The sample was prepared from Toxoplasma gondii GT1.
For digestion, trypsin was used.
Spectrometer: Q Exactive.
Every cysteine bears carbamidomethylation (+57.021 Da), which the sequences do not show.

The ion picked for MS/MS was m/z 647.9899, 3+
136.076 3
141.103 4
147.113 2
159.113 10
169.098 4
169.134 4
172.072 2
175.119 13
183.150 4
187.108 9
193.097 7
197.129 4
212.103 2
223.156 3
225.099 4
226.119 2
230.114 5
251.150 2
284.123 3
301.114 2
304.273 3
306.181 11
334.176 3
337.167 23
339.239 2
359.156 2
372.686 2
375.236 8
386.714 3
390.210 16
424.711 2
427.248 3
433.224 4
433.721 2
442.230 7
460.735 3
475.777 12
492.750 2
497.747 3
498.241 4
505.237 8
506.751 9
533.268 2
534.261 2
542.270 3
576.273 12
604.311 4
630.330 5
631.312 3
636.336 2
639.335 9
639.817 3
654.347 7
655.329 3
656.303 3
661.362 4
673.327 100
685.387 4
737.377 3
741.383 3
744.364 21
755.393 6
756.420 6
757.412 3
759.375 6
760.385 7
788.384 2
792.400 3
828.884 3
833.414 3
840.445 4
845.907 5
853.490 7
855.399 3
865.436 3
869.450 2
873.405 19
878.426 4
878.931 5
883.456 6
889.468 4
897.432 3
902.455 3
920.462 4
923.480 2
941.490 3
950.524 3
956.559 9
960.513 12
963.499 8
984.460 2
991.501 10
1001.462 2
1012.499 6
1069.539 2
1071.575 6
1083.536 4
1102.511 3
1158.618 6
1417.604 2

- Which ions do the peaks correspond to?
  175.119 y1 | 390.210 y3 | 505.237 y4 | 576.273 y5 | 673.327 y6 | 337.167 y6++ | 744.364 y7 | 372.686 y7++ | 873.405 y8 | 1001.462 y9 | 1102.511 y10 | 878.426 y16++ | 187.108 b2 | 840.445 b8 | 941.490 b9 | 656.303 y6-NH3 | 855.399 y8-H2O | 169.098 b2-H2O | 923.480 b9-H2O | 159.113 a2 | 212.103 internal-TQ-H2O | 230.114 internal-TQ | 284.123 internal-PAD | 339.239 internal-PLK | 359.156 internal-ETQ | 654.347 internal-PLKDAE | 878.931 y16++ isotope

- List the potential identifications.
  - VSPLKDAETQEAPADSQR (confidence 0.99)

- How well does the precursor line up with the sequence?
  Computed m/z 647.9886, giving +2.0 ppm error.